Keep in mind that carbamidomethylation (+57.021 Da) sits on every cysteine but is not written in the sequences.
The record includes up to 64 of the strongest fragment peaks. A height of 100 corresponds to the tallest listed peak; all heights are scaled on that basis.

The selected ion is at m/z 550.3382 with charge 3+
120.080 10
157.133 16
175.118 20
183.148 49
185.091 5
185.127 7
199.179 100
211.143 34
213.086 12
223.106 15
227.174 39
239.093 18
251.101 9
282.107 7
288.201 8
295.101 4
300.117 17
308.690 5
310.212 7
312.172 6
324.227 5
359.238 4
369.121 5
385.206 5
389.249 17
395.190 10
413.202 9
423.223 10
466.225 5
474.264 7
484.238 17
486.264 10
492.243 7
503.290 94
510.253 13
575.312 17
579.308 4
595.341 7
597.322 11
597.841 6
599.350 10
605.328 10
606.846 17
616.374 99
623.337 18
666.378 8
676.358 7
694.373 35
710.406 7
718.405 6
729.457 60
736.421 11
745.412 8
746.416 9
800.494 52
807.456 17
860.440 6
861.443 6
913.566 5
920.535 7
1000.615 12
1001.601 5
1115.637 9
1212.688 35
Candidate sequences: {"LLPLPDSLAIINTIR": "99%"}
PTMs: none; Chemical formula: C76H133N19O21; Calculated monoisotopic mass: 1647.9923 Da; Matched intensity: 76%; Cleavages seen: 13 of 14; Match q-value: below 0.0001; Measured neutral mass: 1647.993 Da
Assignments: 199.179 is a2, 616.374 is y5, 503.290 is y4, 729.457 is y6, 800.494 is y7, 183.148 is internal LP-CO, 227.174 is b2, 1212.688 is y11, 211.143 is internal LP, 175.118 is y1, 623.337 is internal PLPDSL, 300.117 is internal PDS, 484.238 is internal PDSLA, 606.846 is y11++, 389.249 is y3, 157.133 is internal LA-CO, 510.253 is internal PLPDS, 213.086 is internal PD, 1000.615 is y9, 597.322 is internal PDSLAI, 736.421 is b7, 423.223 is internal PLPD, 486.264 is y4-NH3, 599.350 is y5-NH3, 1115.637 is y10, 413.202 is internal LPDS, 288.201 is y2, 920.535 is b9, 282.107 is internal PDS-H2O, 185.127 is internal LA, 597.841 is y11-H2O++, 718.405 is b7-H2O, 324.227 is b3, 308.690 is y5++, 185.091 is internal PD-CO

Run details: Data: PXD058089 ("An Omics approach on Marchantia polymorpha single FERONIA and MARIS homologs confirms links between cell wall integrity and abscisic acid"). Sample species: Marchantia polymorpha. The sample: run type: fraction series; material: thallus with rhizoids; pooled conditions: Tak-1, Tak-2, Mpfer-1, Mpmri-1; extract: strong cation exchange fractionation; fraction: SCX fraction 8. Peptides were produced with trypsin as the protease. Instrument and fragmentation method: Q Exactive Plus, HCD.